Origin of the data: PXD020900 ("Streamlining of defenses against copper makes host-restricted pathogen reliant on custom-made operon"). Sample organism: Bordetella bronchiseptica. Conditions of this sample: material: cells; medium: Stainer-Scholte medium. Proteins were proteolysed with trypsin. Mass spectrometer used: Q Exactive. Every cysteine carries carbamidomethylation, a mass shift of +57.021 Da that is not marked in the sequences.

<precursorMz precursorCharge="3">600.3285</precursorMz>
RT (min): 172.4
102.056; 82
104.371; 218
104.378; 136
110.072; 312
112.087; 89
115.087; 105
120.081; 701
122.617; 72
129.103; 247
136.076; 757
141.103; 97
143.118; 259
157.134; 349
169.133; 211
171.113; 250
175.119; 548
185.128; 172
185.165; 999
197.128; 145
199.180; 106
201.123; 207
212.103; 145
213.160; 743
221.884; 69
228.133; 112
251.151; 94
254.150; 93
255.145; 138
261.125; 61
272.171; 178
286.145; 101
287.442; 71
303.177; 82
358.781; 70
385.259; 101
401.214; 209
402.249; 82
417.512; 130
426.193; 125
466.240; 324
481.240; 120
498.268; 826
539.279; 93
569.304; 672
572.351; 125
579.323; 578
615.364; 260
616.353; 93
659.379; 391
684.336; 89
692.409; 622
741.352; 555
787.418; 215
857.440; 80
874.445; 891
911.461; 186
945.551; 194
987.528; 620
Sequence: SGALHLIPVGLGDAPPER [fairly confident]
Modified residues: none | Molecular formula: C80H131N23O24 | Error: -5.6 ppm | Source protein: Tetrapyrrole methylase (L490_3539, A0ABR4RKL7) | Protein's organism: Bordetella bronchiseptica | Measured neutral mass: 1797.964 Da
Peak assignments:
m/z 102.056: immonium E
m/z 110.072: immonium H
m/z 112.087: immonium R-17
m/z 175.119: y_1
m/z 228.133: internal GLG
m/z 254.150: internal PVG
m/z 401.214: y_3
m/z 466.240: b_5
m/z 481.240: y_4-17
m/z 498.268: y_4
m/z 539.279: internal PVGLGD
m/z 569.304: y_5
m/z 579.323: b_6
m/z 684.336: y_6
m/z 692.409: b_7
m/z 741.352: y_7
m/z 911.461: y_9
m/z 945.551: b_10
Probably mixed in: VLISGDMVLPR (2+, m/z 600.35): b_2 213.160, y_2 272.171, y_5 615.364, y_7 787.418, y_8 874.445, y_9 987.528